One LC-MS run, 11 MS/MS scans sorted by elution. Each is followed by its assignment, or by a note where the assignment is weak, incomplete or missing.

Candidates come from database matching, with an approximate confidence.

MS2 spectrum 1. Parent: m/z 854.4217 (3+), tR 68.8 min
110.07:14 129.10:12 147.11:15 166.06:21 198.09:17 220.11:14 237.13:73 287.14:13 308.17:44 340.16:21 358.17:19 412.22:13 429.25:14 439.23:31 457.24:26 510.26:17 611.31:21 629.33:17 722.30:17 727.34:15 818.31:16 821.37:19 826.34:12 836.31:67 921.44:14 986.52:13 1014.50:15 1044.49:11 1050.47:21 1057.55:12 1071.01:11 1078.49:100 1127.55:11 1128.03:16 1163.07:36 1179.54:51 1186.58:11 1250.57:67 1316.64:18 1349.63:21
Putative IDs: {"VHALSIGEN(deam)SVHGSDAPETAAQEIK": "fair"}
Assigned peaks: imm. H (110.07) | y1-H2O (129.10) | y1 (147.11) | b2 (237.13) | b3 (308.17) | y14²⁺ (727.34) | y9 (986.52) | y10 (1057.55) | y21²⁺ (1071.01) | b22-NH3²⁺ (1078.49) | y22²⁺ (1127.55) | y23²⁺ (1163.07) | y13 (1316.64)

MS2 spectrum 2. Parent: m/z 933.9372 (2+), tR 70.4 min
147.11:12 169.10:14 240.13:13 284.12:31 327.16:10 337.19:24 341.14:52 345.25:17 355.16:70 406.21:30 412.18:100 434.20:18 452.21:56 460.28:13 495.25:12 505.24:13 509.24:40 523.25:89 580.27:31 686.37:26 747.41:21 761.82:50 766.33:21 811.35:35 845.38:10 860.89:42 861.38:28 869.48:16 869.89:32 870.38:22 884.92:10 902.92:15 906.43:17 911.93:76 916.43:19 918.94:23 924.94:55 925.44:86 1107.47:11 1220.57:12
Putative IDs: {"ITSVNNQEVASPEDVVK and a calcium ion in place of two protons (+37.947 Da), position not fixed by the fragments": "tentative"}
Assigned peaks: y1 (147.11) | y3 (345.25) | y4 (460.28) | y6 (686.37) | prec-H2O²⁺ (924.94) | prec-NH3²⁺ (925.44) | y11-H2O (1220.57)

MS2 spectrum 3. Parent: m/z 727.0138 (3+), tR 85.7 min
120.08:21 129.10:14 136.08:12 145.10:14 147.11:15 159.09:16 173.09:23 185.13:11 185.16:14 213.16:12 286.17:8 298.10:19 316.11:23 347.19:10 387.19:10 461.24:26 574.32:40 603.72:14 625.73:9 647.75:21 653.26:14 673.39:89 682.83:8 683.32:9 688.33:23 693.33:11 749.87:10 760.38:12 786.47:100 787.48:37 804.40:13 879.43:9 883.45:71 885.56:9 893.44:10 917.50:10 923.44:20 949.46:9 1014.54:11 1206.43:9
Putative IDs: {"ATFTPHVDDGDNVIVINAEK with an aluminium ion in place of three protons (+23.958 Da) (unlocalised)": "tentative"}
Assigned peaks: imm. F (120.08) | y1-H2O (129.10) | a2 (145.10) | y1 (147.11) | b2 (173.09) | VI-CO internal (185.16) | VI internal (213.16) | y3 (347.19) | y4 (461.24) | y5 (574.32) | b12²⁺ (647.75) | y6 (673.39) | y7 (786.47)

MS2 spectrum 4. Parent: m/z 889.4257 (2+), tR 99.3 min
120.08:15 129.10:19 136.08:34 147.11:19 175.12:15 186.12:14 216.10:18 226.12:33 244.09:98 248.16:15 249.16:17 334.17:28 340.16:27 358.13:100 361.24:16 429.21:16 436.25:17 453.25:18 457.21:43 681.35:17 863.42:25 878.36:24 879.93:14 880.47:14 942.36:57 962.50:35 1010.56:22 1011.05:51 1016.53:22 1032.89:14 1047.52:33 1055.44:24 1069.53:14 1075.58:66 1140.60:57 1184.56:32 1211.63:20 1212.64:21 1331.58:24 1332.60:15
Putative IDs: {"IYGIM(ox)N(deam)GTC(cam)NYILTK": "firm"}
Assigned peaks: y1-H2O (129.10) | imm. Y (136.08) | y1 (147.11) | y2 (248.16) | a2 (249.16) | b3 (334.17) | y3 (361.24) | y9 (1069.53) | y10 (1184.56) | y11 (1331.58)

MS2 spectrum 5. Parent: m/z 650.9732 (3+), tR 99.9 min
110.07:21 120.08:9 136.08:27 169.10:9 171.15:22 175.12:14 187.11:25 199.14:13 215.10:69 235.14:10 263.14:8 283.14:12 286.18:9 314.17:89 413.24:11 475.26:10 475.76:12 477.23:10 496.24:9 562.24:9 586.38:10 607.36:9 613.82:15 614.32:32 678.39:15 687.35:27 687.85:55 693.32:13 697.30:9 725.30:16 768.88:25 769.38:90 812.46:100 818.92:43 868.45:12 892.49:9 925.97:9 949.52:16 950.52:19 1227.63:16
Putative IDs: {"ASSSAN(deam)GEEPGADVATFLAR": "tentative"}
Assigned peaks: imm. F (120.08) | y1 (175.12) | y5 (607.36) | y6 (678.39) | y8 (892.49)

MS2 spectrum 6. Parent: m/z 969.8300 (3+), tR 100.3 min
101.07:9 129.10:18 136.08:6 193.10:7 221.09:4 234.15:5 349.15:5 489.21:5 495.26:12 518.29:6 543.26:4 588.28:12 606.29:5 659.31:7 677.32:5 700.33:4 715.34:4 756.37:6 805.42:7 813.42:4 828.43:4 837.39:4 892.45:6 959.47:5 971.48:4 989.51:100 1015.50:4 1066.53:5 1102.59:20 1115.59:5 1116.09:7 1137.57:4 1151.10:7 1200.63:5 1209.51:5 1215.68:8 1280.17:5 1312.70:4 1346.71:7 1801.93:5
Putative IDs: {"GYQGTVAGGSVKPGDSVMILPSGMVANVSK isolated at M+1": "good"}
Assigned peaks: imm. Q (101.07) | y1-H2O (129.10) | imm. Y (136.08) | a2 (193.10) | b2 (221.09) | y2 (234.15) | b3 (349.15) | b5-H2O (489.21) | y10²⁺ (495.26) | y5 (518.29) | PSGMVA internal (543.26) | b6-H2O (588.28) | b6 (606.29) | b7-H2O (659.31) | b7 (677.32) | y8 (805.42) | b18-H2O²⁺ (837.39) | y9 (892.45) | b11-H2O (959.47) | y10 (989.51) | y11 (1102.59) | y23²⁺ (1115.59) | y23²⁺ M+1 (1116.09) | y24²⁺ (1151.10) | y25²⁺ (1200.63) | y12 (1215.68) | y13 (1346.71) | y18 (1801.93)

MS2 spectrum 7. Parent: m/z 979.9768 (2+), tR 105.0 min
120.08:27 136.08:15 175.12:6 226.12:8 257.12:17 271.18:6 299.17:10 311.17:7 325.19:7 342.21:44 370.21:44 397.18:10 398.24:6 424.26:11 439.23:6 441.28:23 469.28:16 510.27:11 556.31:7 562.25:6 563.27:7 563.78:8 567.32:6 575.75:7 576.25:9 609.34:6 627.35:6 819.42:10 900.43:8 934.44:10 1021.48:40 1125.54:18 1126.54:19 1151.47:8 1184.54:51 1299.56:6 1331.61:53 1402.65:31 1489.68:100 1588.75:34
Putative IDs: {"AGAGLVSAFYSDEETTLAR isolated at M+1": "firm"}
Assigned peaks: imm. F (120.08) | imm. Y (136.08) | y1 (175.12) | b4 (257.12) | GAGL internal (299.17) | y3-NH3 (342.21) | b5 (370.21) | a6 (441.28) | b6 (469.28) | b7 (556.31) | b8-H2O (609.34) | b8 (627.35) | y7 (819.42) | y8 (934.44) | y9 (1021.48) | y10 (1184.54) | y11 (1331.61) | y12 (1402.65) | y13 (1489.68) | y14 (1588.75)

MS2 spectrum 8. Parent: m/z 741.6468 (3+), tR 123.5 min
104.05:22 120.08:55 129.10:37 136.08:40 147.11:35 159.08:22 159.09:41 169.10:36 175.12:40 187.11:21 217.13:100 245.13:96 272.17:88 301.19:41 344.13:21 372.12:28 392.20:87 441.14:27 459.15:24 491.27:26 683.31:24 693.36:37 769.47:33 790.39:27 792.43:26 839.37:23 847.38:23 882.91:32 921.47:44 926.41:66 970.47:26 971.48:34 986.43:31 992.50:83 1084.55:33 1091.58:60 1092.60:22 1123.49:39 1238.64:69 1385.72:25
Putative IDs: {"C(pyrocam)EVSADNVLEHFADFESDR": "tentative"}
Assigned peaks: imm. F (120.08) | y1 (175.12) | a3 (344.13) | b3 (372.12) | b4-H2O (441.14) | b4 (459.15) | y11²⁺ (683.31) | y7 (839.37) | y14²⁺ (847.38) | y15²⁺ (882.91) | y16²⁺ (926.41) | y8 (986.43) | y9 (1123.49)

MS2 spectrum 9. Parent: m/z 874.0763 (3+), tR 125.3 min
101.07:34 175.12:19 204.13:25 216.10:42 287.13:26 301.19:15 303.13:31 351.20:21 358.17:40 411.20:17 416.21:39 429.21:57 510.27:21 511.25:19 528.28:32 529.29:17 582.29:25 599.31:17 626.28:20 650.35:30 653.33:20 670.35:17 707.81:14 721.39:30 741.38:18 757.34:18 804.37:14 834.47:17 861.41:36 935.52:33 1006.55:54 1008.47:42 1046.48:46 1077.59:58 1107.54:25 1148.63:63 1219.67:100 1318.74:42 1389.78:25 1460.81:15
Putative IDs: {"SSQIIPVEPFDYVVFGGSGDLAER with a calcium ion in place of two protons (+37.947 Da); the site is not settled": "tentative"}
Assigned peaks: imm. Q (101.07) | y1 (175.12) | y2-NH3 (287.13) | b3 (303.13) | y3-NH3 (358.17) | b4 (416.21) | b5 (529.29) | y8 (804.37) | y9 (861.41) | y10 (1008.47) | y19²⁺ (1046.48) | y11 (1107.54)

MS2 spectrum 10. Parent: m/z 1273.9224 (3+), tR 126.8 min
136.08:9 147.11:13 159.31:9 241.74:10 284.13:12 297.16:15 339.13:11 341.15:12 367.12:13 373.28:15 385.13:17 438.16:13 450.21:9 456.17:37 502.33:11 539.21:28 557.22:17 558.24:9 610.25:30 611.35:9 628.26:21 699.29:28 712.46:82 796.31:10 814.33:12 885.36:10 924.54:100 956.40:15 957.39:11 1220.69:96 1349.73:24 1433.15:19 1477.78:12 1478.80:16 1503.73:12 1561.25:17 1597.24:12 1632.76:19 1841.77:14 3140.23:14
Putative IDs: {"NGPDATAADAAADATAYVENETAQQEPAQPDPIELLK with an aluminium ion in place of three protons (+23.958 Da) (unlocalised)": "tentative"}
Assigned peaks: imm. Y (136.08) | y1 (147.11) | PDA internal (284.13) | PAQ internal (297.16) | QPD internal (341.15) | b4-NH3 (367.12) | y3 (373.28) | b5-NH3 (438.16) | y4 (502.33) | b6-NH3 (539.21) | b7-NH3 (610.25) | y6 (712.46) | b9-NH3 (796.31) | y8 (924.54) | y11 (1220.69) | y12 (1349.73) | y26²⁺ (1433.15) | y13 (1477.78) | y13 M+1 (1478.80) | y30²⁺ (1597.24) | y31²⁺ (1632.76)

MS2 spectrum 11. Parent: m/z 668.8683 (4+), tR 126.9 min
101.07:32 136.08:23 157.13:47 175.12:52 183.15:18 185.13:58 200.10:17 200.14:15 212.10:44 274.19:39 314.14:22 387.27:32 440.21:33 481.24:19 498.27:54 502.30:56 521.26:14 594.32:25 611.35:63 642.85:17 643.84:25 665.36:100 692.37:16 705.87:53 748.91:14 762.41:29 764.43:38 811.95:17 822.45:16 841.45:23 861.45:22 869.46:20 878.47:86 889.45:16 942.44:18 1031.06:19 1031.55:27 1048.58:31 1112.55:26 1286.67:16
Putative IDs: unidentified

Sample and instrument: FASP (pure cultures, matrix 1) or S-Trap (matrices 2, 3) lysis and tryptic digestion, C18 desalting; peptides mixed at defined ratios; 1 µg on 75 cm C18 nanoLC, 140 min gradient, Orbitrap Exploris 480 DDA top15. Proteins were subjected to digestion with trypsin. Spectra were acquired by HCD fragmentation; the instrument was Orbitrap Exploris 480.